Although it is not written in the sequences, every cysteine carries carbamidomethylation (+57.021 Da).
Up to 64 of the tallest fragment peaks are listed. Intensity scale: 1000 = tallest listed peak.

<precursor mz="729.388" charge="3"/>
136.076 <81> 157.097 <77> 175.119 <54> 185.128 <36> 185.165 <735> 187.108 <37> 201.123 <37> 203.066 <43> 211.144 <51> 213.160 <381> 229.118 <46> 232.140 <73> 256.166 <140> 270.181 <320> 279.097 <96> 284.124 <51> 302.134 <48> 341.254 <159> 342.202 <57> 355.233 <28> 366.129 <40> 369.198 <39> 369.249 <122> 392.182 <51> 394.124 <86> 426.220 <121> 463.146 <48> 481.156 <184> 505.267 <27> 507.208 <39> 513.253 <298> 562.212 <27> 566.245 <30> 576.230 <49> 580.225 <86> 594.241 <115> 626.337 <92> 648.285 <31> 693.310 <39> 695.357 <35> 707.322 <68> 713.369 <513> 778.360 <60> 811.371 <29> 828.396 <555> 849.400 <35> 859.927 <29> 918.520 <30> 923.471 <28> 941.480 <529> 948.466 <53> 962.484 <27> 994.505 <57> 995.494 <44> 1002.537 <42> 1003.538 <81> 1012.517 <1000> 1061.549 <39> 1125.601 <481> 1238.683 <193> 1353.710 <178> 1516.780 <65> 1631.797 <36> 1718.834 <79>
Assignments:
- y1, 175.12
- y2, 232.14
- y3, 369.20
- y4, 426.22
- y5, 513.25
- y6, 626.34
- y7, 713.37
- y8, 828.40
- y9, 941.48
- y10, 1012.52
- y11, 1125.60
- y12, 1238.68
- y13, 1353.71
- y14, 1516.78
- y15, 1631.80
- y16, 1718.83
- y16(2+), 859.93
- b2, 213.16
- b3, 270.18
- b4, 369.25
- b9, 948.47
- b10, 1061.55
- y7-H2O, 695.36
- y8-NH3, 811.37
- y9-H2O, 923.47
- y10-H2O, 994.51
- y10-NH3, 995.49
- a2, 185.17
- a4, 341.25
- int(VG), 157.10
- int(LA), 185.13
- int(VS), 187.11
- int(SI), 201.12
- int(SD), 203.07
- int(DL), 229.12
- int(VGV), 256.17
- int(DY), 279.10
- int(VSD-H2O), 284.12
- int(VSD), 302.13
- int(DLL), 342.20
- int(VGVV), 355.23
- int(SDY), 366.13
- int(YDL), 392.18
- int(DYD), 394.12
- int(SDYD), 481.16
- int(YDLL), 505.27
- int(DYDL), 507.21
- imm(Y), 136.08
Rank 1: LVGVVSDYDLLALDSISGHGR (99%)
Modifications: none
Elemental formula: C96H156N26O32
Monoisotopic mass: 2185.1379 Da
Share of listed intensity explained: 90%
Cleavages seen: 19 of 20
Source protein: Uncharacterized protein MJ1426 family (KK1_013133, A0A151TIG5)
Location: 40-60
Species: Cajanus cajan
Measured neutral mass: 2185.142 Da
Order taken from the database: L1-V2

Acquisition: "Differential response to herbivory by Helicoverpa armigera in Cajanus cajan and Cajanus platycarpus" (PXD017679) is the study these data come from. The sample was taken from Cajanus cajan. Sample conditions: material: leaf. Protease for the digest: trypsin. MS used: Q Exactive HF.